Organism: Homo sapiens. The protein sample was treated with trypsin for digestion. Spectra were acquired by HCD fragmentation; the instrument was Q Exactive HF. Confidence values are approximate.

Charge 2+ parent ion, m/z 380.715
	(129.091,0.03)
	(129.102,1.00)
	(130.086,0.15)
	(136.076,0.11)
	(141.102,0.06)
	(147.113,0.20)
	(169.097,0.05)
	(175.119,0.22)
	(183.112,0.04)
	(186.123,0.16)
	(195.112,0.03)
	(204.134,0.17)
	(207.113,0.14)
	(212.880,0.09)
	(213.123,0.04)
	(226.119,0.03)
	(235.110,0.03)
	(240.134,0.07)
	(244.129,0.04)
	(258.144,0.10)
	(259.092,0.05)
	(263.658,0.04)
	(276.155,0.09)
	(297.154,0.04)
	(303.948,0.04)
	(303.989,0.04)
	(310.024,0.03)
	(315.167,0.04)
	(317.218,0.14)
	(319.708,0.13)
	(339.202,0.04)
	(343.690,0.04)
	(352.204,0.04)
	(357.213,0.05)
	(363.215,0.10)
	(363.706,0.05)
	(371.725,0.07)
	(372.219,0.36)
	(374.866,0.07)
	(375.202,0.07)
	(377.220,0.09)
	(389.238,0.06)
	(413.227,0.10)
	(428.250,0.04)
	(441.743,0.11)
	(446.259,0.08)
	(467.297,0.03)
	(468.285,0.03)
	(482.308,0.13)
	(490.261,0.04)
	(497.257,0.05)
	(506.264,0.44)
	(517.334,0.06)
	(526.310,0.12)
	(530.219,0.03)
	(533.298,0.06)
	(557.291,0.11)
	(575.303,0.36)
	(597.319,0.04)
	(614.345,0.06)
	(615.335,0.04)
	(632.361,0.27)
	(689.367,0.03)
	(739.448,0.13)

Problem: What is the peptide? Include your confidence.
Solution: EKGLEGK
Match probability: 95%

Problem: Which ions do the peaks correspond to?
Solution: 129.102 [y1-H2O] | 130.086 [y1-NH3] | 147.113 [y1] | 186.123 [y2-H2O] | 204.134 [y2] | 240.134 [b2-H2O] | 258.144 [b2] | 297.154 [b3-H2O] | 315.167 [b3] | 428.250 [b4] | 446.259 [y4] | 557.291 [b5] | 614.345 [y6-NH3]

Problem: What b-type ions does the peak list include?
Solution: b2, b3, b4 and b5.

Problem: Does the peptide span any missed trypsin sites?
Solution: Yes, 1: after K2.

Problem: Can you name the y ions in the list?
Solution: y1, y2 and y4.